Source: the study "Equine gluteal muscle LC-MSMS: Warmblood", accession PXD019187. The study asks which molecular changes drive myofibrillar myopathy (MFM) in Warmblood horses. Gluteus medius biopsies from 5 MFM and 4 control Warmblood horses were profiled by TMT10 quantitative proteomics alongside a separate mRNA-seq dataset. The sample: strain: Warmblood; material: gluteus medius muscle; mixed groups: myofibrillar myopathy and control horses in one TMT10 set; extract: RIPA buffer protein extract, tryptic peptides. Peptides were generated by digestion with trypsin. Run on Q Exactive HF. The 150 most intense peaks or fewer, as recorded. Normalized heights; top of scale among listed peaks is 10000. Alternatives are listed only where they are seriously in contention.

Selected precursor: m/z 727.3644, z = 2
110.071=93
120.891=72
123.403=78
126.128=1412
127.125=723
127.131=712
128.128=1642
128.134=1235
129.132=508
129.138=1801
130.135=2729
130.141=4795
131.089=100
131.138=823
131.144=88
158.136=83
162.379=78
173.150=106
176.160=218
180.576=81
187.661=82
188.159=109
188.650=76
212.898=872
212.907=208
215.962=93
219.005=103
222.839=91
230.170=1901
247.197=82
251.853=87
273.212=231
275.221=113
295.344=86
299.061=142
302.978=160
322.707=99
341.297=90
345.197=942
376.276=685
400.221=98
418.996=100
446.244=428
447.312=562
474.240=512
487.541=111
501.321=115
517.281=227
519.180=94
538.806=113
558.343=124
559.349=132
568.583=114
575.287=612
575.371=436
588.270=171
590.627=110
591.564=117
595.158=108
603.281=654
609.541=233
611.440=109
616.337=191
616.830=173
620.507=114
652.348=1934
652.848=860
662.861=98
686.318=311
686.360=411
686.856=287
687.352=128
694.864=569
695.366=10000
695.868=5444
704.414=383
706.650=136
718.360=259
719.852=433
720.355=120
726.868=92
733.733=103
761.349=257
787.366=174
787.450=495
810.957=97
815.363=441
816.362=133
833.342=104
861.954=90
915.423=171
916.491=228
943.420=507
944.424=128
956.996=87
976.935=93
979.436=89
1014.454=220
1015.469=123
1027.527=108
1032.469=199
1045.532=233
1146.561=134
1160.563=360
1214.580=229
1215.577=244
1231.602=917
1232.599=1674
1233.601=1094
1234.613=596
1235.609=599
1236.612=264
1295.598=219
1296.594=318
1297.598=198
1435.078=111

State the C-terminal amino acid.
Lysine [K].

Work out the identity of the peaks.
[(376.276, "y(1) +K(tmt)"), (447.312, "y(2) +A"), (575.371, "y(3) +Q"), (704.414, "y(4) +E"), (345.197, "b(1) +(tmt)-D"), (474.240, "b(2) +E"), (603.281, "b(3) +E"), (558.343, "y(3)-NH3"), (787.450, "y(5)-CH4SO"), (916.491, "y(6)-CH4SO"), (1045.532, "y(7)-CH4SO"), (686.318, "b(4)-CH4SO"), (815.363, "b(5)-CH4SO"), (943.420, "b(6)-CH4SO"), (1014.454, "b(7)-CH4SO"), (446.244, "a(2)"), (575.287, "a(3)"), (695.366, "precursor-CH4SO(2+)"), (718.360, "precursor-H2O(2+)"), (230.170, "cleaved tag"), (126.128, "tag reporter"), (127.125, "tag reporter"), (127.131, "tag reporter"), (128.128, "tag reporter"), (128.134, "tag reporter"), (129.132, "tag reporter"), (129.138, "tag reporter"), (130.135, "tag reporter"), (130.141, "tag reporter"), (131.138, "tag reporter"), (131.144, "tag reporter"), (695.868, "precursor-CH4SO(2+) 13C"), (816.362, "b(5)-CH4SO 13C"), (944.424, "b(6)-CH4SO 13C")]

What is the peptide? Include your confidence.
(tmt)-DEEM(ox)EQAK(tmt), 0.99

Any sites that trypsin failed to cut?
No site was missed.

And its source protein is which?
Myosin-7 (MYH7, Q8MJU9), residues 1580 to 1587; it is shared, with other genes numbering 1.

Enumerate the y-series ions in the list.
y1, y2, y3 and y4.